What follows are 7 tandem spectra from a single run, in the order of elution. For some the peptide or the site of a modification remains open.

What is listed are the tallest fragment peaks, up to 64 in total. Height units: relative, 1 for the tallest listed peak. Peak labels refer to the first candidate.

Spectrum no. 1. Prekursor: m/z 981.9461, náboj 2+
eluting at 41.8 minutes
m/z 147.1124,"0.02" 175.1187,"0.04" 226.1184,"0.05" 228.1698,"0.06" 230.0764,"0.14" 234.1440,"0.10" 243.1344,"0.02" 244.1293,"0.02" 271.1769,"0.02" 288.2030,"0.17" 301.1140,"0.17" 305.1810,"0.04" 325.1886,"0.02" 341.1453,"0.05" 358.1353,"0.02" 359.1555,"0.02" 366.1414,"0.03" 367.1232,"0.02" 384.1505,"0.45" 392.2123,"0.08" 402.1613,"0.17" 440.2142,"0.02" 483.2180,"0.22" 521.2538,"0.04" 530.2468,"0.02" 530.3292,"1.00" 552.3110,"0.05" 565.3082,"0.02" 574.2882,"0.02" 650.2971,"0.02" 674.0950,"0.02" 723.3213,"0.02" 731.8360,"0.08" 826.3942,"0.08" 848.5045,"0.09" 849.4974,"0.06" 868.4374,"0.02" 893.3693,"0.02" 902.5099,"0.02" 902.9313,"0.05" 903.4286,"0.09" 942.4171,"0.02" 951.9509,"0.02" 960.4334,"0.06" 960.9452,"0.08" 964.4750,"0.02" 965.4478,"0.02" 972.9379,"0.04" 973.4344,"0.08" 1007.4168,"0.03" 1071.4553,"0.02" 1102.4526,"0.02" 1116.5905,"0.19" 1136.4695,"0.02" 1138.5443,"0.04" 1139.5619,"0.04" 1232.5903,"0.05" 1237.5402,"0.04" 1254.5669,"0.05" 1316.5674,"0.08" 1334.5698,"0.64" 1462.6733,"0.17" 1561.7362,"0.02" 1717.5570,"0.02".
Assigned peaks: 147.11: y1 +K; 234.14: y2 +S; 305.18: y3 +A; 392.21: y4 +S; 521.25: y5 +E; 650.30: y6 +E; 1007.42: y9 +NNE; 1136.47: y10 +E; 1334.57: y12 +PT; 1462.67: y13 +K; 731.84: y13 2+; 1561.74: y14 +V; 902.93: y17 2+ +AAT; 230.08: b2 +(carb)-DA; 301.11: b3 +A; 402.16: b4 +T; 1316.57: y12-H2O; 723.32: y13-NH3 2+; 384.15: b4-H2O; 483.22: b5-H2O; 972.94: p-H2O 2+; 973.43: p-NH3 2+; 226.12: internal AAT-H2O; 228.17: internal VK; 244.13: internal AAT; 358.14: internal ENN; 903.43: y17 2+ isotope
Leading candidate: (carb)-DAATVKPTENNEEESASK
Estimated confidence: 0.90
Calculated mass: 1961.8814 Da
Backbone bonds with an ion: 14 of 17
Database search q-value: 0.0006
Measured neutral mass: 1961.878 Da

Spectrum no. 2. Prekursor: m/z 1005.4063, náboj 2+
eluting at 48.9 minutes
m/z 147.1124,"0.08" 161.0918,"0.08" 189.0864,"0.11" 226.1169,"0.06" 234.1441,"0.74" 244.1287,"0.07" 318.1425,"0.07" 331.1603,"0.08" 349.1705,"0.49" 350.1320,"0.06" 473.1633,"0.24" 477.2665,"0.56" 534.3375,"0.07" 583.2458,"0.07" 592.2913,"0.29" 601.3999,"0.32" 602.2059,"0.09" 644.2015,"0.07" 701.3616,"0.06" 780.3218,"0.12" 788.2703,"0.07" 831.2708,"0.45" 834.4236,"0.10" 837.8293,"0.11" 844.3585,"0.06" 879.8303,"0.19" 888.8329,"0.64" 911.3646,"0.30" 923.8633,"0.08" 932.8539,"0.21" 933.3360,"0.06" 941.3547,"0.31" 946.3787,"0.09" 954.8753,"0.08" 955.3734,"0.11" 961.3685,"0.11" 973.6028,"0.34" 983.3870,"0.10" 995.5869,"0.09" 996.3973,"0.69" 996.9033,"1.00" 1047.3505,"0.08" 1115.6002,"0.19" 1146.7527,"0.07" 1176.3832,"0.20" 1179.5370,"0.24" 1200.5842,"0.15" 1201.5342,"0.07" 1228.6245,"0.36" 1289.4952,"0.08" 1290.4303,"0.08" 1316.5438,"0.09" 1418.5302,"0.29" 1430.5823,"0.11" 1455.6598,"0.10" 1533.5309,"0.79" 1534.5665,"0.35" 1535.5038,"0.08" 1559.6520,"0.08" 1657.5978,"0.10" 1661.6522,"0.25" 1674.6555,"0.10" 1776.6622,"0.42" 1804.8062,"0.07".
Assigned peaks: 147.11: y1 +K; 234.14: y2 +S; 349.17: y3 +D; 477.27: y4 +K; 592.29: y5 +D; 834.42: y7 +LE; 1179.54: y10 +SEE; 1316.54: y11 +D(na); 1430.58: y12 +N; 780.32: y13 2+ +E; 1674.66: y14 +D; 837.83: y14 2+; 911.36: y15 2+ +F; 954.88: y16 2+ +S; 189.09: b2 +TS; 831.27: b7; 1047.35: b9 +SE; 1176.38: b10 +E; 1418.53: b12 +LE; 1533.53: b13 +D; 1661.65: b14 +K; 1776.66: b15 +D; 888.83: b15 2+; 331.16: y3-H2O; 946.38: y16-NH3 2+; 318.14: b3-H2O; 879.83: b15-H2O 2+; 161.09: a2; 996.40: p-H2O 2+; 996.90: p-NH3 2+; 244.13: internal DK; 350.13: internal SFD; 955.37: y16 2+ isotope
Leading candidate: TSFDENDSEELEDKDSK + a sodium ion in place of a proton (+21.982 Da) (site open)
Estimated confidence: 0.90
Measured neutral mass: 2008.798 Da

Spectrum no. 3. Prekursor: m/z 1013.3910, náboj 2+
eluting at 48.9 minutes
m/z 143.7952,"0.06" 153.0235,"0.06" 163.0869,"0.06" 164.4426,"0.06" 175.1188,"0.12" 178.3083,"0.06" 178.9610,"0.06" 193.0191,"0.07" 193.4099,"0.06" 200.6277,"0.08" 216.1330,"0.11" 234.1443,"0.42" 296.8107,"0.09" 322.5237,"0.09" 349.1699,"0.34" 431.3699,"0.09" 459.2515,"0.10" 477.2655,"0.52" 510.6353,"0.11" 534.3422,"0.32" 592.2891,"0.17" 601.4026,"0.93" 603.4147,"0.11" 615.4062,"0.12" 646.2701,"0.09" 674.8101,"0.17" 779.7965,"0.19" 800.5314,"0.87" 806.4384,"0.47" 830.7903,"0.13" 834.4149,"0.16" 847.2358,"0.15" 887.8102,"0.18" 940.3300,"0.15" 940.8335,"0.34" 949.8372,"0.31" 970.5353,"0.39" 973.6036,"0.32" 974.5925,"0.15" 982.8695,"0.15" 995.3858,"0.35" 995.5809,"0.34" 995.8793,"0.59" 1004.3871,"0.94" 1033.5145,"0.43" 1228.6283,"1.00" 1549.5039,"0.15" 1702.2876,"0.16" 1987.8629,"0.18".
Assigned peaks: 234.14: y2 +SK; 349.17: y3 +D; 477.27: y4 +K; 592.29: y5 +D; 834.41: y7 +LE; 847.24: b7; 1549.50: b13; 940.33: b16 2+ +KDS; 216.13: y2-H2O; 459.25: y4-H2O; 830.79: b14-NH3 2+; 887.81: b15-H2O 2+; 1004.39: p-H2O 2+; 940.83: b16 2+ isotope
Leading candidate: TSFDENDSEELEDKDSK, carrying a calcium ion in place of two protons (+37.947 Da) at an undetermined site
Estimated confidence: 0.40
Measured neutral mass: 2024.767 Da

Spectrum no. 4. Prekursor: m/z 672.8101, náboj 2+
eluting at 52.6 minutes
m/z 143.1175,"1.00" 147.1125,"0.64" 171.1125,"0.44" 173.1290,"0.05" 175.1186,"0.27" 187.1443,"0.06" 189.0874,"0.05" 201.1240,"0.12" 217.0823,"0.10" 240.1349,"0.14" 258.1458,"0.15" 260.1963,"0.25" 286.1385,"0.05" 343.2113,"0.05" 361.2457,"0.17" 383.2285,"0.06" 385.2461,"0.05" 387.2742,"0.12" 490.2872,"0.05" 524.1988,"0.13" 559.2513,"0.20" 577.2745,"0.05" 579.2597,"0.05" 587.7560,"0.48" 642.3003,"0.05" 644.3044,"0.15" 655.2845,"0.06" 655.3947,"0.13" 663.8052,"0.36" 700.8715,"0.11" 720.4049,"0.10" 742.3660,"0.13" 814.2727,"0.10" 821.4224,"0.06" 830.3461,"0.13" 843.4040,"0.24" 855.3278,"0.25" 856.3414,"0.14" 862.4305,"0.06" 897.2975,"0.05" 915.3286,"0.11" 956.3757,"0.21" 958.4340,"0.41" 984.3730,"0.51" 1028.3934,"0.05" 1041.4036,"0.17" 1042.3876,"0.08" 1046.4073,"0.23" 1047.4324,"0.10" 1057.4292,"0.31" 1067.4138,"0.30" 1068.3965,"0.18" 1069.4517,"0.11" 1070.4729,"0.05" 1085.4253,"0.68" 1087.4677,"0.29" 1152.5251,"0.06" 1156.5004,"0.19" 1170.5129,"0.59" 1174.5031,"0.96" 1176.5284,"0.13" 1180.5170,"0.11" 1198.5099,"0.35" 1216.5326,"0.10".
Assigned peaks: 147.11: y1 +K; 260.20: y2 +L; 361.25: y3 +T; 490.29: y4 +E; 742.37: y6 +TE(na); 843.40: y7 +T; 958.43: y8 +D; 1087.47: y9 +E; 1174.50: y10 +S; 587.76: y10 2+; 644.30: y11 2+ +L; 171.11: b2 +GL; 258.15: b3 +S; 855.33: b8; 984.37: b9 +E; 1085.43: b10 +T; 1198.51: b11 +L; 1069.45: y9-H2O; 1156.50: y10-H2O; 240.13: b3-H2O; 1067.41: b10-H2O; 143.12: a2; 956.38: a9; 1057.43: a10; 1170.51: a11; 663.81: p-H2O 2+; 173.13: internal LS-CO; 189.09: internal SE-CO; 201.12: internal LS; 217.08: internal SE
Leading candidate: GLSEDTTEETLK with a sodium ion in place of a proton (+21.982 Da); the site is not settled
Estimated confidence: 0.90
Measured neutral mass: 1343.606 Da

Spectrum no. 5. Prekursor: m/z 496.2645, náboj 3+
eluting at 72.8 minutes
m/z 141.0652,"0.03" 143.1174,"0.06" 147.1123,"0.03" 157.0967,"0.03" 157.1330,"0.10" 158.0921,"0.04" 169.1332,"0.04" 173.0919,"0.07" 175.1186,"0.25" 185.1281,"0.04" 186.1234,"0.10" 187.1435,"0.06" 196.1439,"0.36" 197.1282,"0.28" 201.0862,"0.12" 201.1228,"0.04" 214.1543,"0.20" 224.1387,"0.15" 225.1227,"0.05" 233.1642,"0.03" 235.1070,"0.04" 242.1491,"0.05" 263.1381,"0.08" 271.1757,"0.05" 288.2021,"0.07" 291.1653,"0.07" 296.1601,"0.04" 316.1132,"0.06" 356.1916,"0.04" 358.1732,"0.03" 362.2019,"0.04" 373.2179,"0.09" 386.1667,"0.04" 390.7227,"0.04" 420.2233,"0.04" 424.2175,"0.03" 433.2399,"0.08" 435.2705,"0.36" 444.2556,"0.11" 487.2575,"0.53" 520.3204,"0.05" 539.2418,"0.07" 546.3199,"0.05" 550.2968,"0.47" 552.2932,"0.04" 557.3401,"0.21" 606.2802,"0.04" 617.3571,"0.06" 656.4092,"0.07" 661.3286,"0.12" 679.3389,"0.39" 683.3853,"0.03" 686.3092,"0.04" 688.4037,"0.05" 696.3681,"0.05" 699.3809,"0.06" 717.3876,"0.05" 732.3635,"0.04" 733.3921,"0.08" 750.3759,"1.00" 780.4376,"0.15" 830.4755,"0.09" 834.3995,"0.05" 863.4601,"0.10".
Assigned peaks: 147.11: y1 +K; 291.17: y3 +SG; 362.20: y4 +A; 433.24: y5 +A; 546.32: y6 +L; 617.36: y7 +A; 688.40: y8 +A; 185.13: b2 +AL; 186.12: y2-H2O; 173.09: y4-NH3 2+; 157.13: a2
Leading candidate: ALPSNSPMAALAASGK at M+1
Estimated confidence: 0.90
Calculated mass: 1484.7657 Da
Backbone bonds with an ion: 8 of 15
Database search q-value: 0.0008
Protein match: Vesicle-associated membrane protein-associated protein B (Vapb, Q9Z269)
Species: Rattus norvegicus
Measured neutral mass: 1485.772 Da (M+1 peak)

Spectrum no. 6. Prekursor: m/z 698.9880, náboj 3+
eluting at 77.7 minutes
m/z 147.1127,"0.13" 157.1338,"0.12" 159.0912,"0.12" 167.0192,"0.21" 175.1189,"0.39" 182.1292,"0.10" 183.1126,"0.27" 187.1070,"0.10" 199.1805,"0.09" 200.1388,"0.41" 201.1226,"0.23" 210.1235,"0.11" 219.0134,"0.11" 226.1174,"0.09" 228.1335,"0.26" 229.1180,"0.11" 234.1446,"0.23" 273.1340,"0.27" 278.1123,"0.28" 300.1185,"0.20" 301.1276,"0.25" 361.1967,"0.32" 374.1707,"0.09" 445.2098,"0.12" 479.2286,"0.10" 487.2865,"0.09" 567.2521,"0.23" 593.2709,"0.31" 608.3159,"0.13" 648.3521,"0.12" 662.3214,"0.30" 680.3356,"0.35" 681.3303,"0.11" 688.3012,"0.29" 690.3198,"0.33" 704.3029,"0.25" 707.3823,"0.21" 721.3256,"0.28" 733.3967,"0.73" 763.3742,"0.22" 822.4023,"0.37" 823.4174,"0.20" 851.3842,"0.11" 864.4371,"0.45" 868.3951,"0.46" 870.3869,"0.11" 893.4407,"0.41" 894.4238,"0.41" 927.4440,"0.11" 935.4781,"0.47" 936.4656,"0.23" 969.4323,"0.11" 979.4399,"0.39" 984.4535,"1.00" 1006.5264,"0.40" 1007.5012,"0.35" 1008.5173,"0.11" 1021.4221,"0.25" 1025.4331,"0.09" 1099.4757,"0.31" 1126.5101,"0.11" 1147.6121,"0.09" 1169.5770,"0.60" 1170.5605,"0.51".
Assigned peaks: 147.11: y1 +K; 234.14: y2 +S; 479.23: y4 +MN; 593.27: y5 +N; 721.33: y6 +Q; 868.40: y7 +F; 969.43: y8 +T; 228.13: b2 +NL; 567.25: b5 +N(deam)HS; 680.34: b6 +L; 979.44: b9 +PSD; 1126.51: b10 +F; 704.30: y6-NH3; 851.38: y7-NH3; 1099.48: y9-NH3; 210.12: b2-H2O; 662.32: b6-H2O; 200.14: a2; 300.12: internal PSD
Leading candidate: NLN(deam)HSLPSDFTFQNMNSK
Estimated confidence: 0.60
Runners-up: N(deam)LNHSLPSDFTFQNMNSK [0.35]
Protein match: non-specific serine/threonine protein kinase (Stk38, A0A8I6GKQ3)
Species: Rattus norvegicus
Measured neutral mass: 2093.942 Da

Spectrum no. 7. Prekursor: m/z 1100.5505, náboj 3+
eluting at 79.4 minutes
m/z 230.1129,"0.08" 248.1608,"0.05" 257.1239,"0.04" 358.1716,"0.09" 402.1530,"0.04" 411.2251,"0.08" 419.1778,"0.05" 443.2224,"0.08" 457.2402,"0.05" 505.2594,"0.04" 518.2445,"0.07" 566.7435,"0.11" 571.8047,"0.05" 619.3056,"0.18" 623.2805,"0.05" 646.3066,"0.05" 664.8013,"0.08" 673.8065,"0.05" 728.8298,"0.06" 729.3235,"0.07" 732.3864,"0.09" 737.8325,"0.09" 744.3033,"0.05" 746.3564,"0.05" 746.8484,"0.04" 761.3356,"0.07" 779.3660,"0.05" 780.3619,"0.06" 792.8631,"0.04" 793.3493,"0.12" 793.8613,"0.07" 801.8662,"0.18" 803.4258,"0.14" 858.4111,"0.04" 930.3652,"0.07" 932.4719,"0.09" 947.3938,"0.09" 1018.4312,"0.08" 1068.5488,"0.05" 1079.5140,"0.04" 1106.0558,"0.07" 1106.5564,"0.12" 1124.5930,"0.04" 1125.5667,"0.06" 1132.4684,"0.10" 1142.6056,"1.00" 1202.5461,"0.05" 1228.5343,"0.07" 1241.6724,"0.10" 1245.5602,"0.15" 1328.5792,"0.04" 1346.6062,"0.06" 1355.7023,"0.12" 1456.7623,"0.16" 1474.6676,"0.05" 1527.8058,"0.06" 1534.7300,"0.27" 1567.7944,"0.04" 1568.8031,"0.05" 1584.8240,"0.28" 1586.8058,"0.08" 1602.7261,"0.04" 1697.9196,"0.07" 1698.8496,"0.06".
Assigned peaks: 248.16: y2 +TK; 505.26: y4 +EQ; 619.31: y5 +N; 732.39: y6 +I; 803.43: y7 +A; 932.47: y8 +E; 1142.61: y10 +PL; 571.80: y10 2+; 1241.67: y11 +V; 1355.70: y12 +N; 1456.76: y13 +T; 1527.81: y14 +A; 1584.82: y15 +G; 1697.92: y16 +I; 419.18: b3 +(carb)-HTH; 518.24: b4 +V; 646.31: b5 +Q; 761.34: b6 +D; 947.39: b8 +GE; 1018.43: b9 +A; 1132.47: b11 +GG; 566.74: b11 2+; 1245.56: b12 +I; 623.28: b12 2+; 1346.61: b13 +T; 673.81: b13 2+; 1474.67: b14 +Q; 737.83: b14 2+; 1602.73: b15 +Q; 801.87: b15 2+; 858.41: b16 2+ +I; 1079.51: b21 2+; 1124.59: y10-H2O; 1125.57: y10-NH3; 1567.79: y15-NH3; 744.30: b6-NH3; 930.37: b8-NH3; 1228.53: b12-NH3; 1328.58: b13-H2O; 664.80: b13-H2O 2+; 728.83: b14-H2O 2+; 729.32: b14-NH3 2+; 792.86: b15-H2O 2+; 793.35: b15-NH3 2+; 230.11: internal TQ; 257.12: internal QQ; 358.17: internal TQQ; 411.23: internal PLEA; 1568.80: y15-NH3 isotope
Leading candidate: (carb)-HTHVQDGEAGGITQQIGATNVPLEAINEQTK
Estimated confidence: 0.85
Calculated mass: 3298.6178 Da
Backbone bonds with an ion: 23 of 30
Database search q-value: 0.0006
Measured neutral mass: 3298.630 Da

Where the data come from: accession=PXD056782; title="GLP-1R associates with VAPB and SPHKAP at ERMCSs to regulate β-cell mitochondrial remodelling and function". Sample species: Rattus norvegicus. The sample was digested using trypsin. Mass spectrometer: Q Exactive. Fragmentation method: HCD.